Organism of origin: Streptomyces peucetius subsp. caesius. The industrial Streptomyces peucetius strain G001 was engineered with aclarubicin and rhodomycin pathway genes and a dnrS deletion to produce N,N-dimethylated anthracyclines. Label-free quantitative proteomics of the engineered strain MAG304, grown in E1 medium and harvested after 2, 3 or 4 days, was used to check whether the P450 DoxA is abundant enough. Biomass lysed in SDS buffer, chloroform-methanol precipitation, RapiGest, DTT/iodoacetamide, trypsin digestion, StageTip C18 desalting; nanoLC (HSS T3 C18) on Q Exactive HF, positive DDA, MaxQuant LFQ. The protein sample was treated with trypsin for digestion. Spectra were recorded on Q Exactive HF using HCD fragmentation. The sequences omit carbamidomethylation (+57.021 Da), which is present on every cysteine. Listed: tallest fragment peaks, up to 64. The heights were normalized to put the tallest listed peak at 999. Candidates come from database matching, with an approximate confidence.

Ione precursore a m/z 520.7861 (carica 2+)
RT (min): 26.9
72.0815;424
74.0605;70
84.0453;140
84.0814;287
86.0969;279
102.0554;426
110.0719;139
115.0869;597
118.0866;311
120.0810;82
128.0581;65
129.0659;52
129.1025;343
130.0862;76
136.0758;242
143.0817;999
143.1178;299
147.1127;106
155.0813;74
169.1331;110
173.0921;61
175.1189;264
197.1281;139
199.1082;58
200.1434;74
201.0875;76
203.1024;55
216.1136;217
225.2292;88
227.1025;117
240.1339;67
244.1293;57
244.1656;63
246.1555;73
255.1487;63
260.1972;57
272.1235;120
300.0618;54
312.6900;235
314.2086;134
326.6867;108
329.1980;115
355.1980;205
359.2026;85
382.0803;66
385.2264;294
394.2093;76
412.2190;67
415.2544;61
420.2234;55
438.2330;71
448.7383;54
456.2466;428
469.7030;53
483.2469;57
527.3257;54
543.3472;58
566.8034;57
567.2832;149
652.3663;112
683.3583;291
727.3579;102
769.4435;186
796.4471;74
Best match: AAEPEKTPVV (confidence 99%)
Monoisotopic mass: 1039.5550 Da | Error: +2.6 ppm | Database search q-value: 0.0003 | Protein's organism: Streptomyces peucetius | Neutral mass: 1039.558 Da
Identified fragments: 72.0815 imm V, 74.0605 imm T, 84.0453 imm E-H2O, 84.0814 imm K-NH3, 102.0554 imm E, 115.0869 a2, 118.0866 y1, 143.0817 b2, 244.1293 a3, 272.1235 b3, 314.2086 y3, 355.1980 PEK internal, 385.2264 y7 2+, 415.2544 y4, 456.2466 PEKT internal, 543.3472 y5, 652.3663 PEKTPV internal, 727.3579 b7, 769.4435 y7